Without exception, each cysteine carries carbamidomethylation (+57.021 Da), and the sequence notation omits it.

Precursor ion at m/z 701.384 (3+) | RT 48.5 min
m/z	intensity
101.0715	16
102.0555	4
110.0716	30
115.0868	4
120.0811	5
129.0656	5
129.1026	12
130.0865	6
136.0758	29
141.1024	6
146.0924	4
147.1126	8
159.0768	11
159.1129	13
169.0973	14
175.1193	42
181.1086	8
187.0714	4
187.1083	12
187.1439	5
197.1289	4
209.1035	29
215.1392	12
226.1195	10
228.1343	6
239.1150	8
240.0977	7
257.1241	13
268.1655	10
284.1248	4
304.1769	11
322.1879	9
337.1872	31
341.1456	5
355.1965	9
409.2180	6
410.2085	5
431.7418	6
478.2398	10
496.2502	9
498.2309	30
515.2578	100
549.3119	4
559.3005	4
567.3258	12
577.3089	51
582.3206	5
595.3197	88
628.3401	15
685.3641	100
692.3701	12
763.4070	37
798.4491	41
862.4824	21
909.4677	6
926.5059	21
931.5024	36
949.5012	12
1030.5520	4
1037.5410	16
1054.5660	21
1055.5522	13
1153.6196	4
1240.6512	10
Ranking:
* HALSSVPAVSVQQLGLPQDR (99%)
Elemental formula: C91H152N28O29; Backbone bonds with an ion: 16 of 19; Protein match: Protein-export membrane protein SecF (secF, S6A921); Protein positions: 160-179
Peak assignments: 101.07 imm. Q, 110.07 imm. H, 141.10 internal PA-CO, 159.11 internal SV-CO, 169.10 internal PA, 175.12 y1, 181.11 a2, 187.11 internal SV, 197.13 internal VP, 209.10 b2, 226.12 internal PQ, 228.13 internal VQ, 257.12 internal QQ, 268.17 internal VPA, 304.18 b3-H2O, 322.19 b3, 341.15 internal PQD, 355.20 internal SVPA, 409.22 b4, 431.74 b9^2, 478.24 b5-H2O, 496.25 b5, 498.23 y4-NH3, 515.26 y4, 567.33 a6, 577.31 y10^2, 582.32 internal PAVSVQ, 595.32 b6, 628.34 y5, 685.36 y6, 692.37 b7, 763.41 b8, 798.45 y7, 862.48 b9, 909.47 y8-NH3, 926.51 y8, 931.50 b10-H2O, 949.50 b10, 1030.55 b11-H2O, 1037.54 y9-NH3, 1054.57 y9, 1153.62 y10, 1240.65 y11

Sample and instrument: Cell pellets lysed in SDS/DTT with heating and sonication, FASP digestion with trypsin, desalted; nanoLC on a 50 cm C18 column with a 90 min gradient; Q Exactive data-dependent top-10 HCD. Sample conditions: organism: Treponema pedis; material: cell pellet. Protease: trypsin. Spectrometer: Q Exactive.